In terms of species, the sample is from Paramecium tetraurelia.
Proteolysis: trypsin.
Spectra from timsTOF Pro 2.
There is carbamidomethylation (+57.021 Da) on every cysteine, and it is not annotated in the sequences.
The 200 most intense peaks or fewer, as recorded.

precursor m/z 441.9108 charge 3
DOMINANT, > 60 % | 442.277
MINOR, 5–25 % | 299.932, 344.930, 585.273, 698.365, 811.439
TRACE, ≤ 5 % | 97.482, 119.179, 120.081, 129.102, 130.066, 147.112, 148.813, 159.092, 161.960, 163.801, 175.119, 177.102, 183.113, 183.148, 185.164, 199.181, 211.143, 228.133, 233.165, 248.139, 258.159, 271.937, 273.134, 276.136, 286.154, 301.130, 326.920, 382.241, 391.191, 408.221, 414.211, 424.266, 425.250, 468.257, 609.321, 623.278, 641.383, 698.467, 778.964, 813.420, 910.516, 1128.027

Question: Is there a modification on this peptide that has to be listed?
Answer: No modifications to list.

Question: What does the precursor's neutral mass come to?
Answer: 1322.711 Da, i.e. (m/z − 1.00728) × 3.

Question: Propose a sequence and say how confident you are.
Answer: INWVILGHSER - 99%

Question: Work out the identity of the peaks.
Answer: {"811.439": "y7", "698.365": "y6", "585.273": "y5", "175.119": "y1", "910.516": "y8", "286.154": "y2-H2O", "228.133": "b2", "414.211": "b3", "159.092": "imm W", "391.191": "y3"}

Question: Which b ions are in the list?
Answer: b2 and b3.

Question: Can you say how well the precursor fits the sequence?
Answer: Taking 441.9104 as the calculated m/z, the error equals +0.8 ppm.

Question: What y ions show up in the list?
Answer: y1, y3, y5, y6, y7 and y8.

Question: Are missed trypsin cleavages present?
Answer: Zero.